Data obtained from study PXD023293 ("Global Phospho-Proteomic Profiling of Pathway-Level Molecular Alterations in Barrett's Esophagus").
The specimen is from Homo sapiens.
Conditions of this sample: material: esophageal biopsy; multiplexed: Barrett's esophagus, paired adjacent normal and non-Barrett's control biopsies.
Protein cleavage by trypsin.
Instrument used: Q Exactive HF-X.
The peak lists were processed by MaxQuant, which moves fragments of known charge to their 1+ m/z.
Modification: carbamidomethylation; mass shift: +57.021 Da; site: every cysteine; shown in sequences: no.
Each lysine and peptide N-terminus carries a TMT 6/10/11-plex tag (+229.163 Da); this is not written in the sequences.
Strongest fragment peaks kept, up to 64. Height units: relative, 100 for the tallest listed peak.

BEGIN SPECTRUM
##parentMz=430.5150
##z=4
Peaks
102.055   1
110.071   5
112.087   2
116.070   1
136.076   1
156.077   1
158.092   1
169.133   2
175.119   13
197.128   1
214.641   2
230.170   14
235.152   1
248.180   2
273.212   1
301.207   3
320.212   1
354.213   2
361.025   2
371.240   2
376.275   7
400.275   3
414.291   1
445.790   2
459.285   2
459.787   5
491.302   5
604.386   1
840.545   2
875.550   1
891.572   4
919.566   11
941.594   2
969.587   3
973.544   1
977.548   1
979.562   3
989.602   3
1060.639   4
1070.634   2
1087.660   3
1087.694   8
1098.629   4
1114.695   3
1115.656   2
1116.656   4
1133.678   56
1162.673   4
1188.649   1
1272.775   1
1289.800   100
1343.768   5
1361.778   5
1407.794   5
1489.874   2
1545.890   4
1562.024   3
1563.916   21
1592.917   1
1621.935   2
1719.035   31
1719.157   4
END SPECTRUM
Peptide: KNREELDK
Est. probability: 90%
Lower-ranked matches: n/a
PTMs: only the fixed ones
Error: +0.8 ppm
Observed mass: 1718.031 Da
Peak identities: 102.055 (imm. E); 112.087 (imm. R-17); 230.170 (intact tag); 376.275 (y1); 491.302 (y2); 604.386 (y3); 840.545 (b3-17); 969.587 (b4-17); 1087.660 (a5); 1098.629 (b5-17); 1115.656 (b5); 1343.768 (b7); 1719.035 (prec)